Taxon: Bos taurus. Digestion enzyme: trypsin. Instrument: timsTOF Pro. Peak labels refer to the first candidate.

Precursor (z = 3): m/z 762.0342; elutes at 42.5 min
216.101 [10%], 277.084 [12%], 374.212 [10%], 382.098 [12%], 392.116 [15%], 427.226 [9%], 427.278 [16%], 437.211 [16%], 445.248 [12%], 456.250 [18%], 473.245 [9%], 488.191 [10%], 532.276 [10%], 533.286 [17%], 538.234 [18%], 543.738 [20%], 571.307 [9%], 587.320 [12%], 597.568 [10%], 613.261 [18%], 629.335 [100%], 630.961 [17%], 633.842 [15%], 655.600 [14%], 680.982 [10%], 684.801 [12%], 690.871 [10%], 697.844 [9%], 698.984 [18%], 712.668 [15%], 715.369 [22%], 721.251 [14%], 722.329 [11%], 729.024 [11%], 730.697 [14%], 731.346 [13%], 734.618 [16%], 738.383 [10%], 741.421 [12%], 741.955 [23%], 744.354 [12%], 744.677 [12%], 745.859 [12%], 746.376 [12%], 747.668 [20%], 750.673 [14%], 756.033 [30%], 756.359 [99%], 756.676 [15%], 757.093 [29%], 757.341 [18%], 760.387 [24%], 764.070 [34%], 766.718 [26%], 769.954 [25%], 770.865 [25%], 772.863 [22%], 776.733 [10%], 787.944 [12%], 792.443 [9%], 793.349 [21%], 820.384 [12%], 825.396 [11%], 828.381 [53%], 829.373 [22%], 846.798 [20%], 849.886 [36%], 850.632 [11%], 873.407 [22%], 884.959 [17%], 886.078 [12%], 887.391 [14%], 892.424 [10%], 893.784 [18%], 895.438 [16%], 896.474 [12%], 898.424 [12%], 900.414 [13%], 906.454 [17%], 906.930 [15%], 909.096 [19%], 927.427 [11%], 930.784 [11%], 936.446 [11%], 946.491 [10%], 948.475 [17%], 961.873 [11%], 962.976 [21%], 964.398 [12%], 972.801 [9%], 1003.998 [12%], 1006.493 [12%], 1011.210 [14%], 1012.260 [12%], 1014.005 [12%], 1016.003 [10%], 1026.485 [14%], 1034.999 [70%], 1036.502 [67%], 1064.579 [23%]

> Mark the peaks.
ion	m/z
y4	374.212
y5	445.248
y6	532.276
y7	629.335
y8	744.354
y9	873.407
y9(2+)	437.211
y15(2+)	793.349
y16(2+)	849.886
y18(2+)	962.976
y19(2+)	1006.493
y20(2+)	1034.999
b2	216.101
b5	473.245
b10	1064.579
b14(2+)	770.865
b15(2+)	828.381
y20-NH3(2+)	1026.485
b9-NH3	948.475
b13-NH3(2+)	697.844
precursor-H2O(3+)	756.033
precursor-NH3(3+)	756.359

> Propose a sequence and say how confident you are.
SQGSILLEHVAEM(+15.99)EDPSAGAAR
Assignment confidence: 0.99
Also possible: none

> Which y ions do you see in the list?
y4, y5, y6, y7, y8, y9, y15, y16, y18, y19 and y20.